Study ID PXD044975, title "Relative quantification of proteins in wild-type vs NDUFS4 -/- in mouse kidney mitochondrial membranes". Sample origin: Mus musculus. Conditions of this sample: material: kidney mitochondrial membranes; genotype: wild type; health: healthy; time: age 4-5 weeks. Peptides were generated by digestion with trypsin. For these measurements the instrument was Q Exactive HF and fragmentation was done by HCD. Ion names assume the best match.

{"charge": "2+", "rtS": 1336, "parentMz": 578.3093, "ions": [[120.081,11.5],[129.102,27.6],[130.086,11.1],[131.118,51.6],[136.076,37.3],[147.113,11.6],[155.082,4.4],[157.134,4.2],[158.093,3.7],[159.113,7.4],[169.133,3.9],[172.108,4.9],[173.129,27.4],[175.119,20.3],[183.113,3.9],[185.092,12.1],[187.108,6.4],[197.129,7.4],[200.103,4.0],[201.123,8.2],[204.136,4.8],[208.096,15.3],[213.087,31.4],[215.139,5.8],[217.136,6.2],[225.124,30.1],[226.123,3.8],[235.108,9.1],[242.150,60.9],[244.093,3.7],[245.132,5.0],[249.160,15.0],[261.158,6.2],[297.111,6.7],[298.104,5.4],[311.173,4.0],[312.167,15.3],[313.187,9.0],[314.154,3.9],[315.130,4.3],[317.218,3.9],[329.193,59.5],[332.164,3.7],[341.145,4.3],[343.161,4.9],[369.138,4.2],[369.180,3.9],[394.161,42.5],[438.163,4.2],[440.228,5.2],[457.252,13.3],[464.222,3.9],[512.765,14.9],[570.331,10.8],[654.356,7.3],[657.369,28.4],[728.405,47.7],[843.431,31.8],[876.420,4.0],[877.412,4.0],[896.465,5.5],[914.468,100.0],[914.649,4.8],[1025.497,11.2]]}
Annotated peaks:
* 175.119 = y1 +R
* 329.193 = y3 +PG
* 457.252 = y4 +Q
* 570.331 = y5 +L
* 657.369 = y6 +S
* 728.405 = y7 +A
* 843.431 = y8 +D
* 914.468 = y9 +A
* 242.150 = b2 +LQ
* 313.187 = b3 +A
* 158.093 = y1-NH3
* 312.167 = y3-NH3
* 440.228 = y4-NH3
* 896.465 = y9-H2O
* 1025.497 = y10-NH3
* 512.765 = y10-H2O(2+)
* 225.124 = b2-NH3
* 155.082 = int PG
* 172.108 = int QA-CO
* 173.129 = int SL-CO
* 183.113 = int SL-H2O
* 200.103 = int QA
* 201.123 = int SL
* 315.130 = int QAD
Sequences that fit:
1) LQADASLQPGR: 0.99
Calculated mass: 1154.6044 Da; Cleavages seen: 8 of 10; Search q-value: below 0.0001; From protein: D-amino-acid oxidase (Dao, P18894); Location: 187-197; Organism: Mus musculus; Observed mass: 1154.604 Da; Termini: one end was not made by the enzyme; Order taken from the database: L1-Q2, P9-G10